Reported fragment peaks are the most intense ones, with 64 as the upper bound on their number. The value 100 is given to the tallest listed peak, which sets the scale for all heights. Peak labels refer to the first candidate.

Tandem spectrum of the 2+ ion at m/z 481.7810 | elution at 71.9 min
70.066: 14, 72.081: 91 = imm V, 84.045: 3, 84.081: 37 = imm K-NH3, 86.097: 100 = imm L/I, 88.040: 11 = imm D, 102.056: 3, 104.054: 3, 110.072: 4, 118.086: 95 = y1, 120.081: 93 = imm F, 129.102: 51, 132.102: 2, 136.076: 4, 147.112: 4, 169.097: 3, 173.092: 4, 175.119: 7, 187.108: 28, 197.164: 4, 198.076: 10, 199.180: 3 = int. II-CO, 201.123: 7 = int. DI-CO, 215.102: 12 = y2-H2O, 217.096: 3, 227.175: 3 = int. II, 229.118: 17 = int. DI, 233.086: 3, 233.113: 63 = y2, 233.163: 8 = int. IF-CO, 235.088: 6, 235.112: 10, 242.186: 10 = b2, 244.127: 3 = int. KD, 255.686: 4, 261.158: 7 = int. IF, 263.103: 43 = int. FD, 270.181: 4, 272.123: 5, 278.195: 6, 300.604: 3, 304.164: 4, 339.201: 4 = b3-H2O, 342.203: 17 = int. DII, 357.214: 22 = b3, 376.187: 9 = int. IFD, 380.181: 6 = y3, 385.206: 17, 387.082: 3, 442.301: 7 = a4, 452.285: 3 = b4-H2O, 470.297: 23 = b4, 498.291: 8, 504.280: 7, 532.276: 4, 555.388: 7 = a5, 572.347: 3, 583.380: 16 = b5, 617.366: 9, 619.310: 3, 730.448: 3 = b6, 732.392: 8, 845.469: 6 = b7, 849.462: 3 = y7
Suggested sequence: LKDIIFDV
Chance of being right: 99%
Not ruled out: nothing close
PTMs: none; Molecular formula: C46H75N9O13; Theoretical neutral mass: 961.5484 Da; Precursor error: -1.0 ppm; Bonds covered: 7 of 7; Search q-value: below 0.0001; From protein: RNA ligase 1 (RLIG1, Q8N999); Protein positions: 318-325; Protein's organism: Homo sapiens; Precursor neutral mass: 961.547 Da

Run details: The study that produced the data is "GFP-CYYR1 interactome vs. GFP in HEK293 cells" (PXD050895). The sample originates from Homo sapiens. Conditions of this sample: strain: HEK293; material: cell lysate; extract: GFP-Trap affinity pull-down. The proteins were cleaved with trypsin. Instrument used: Q Exactive HF-X. Fragmentation used: HCD.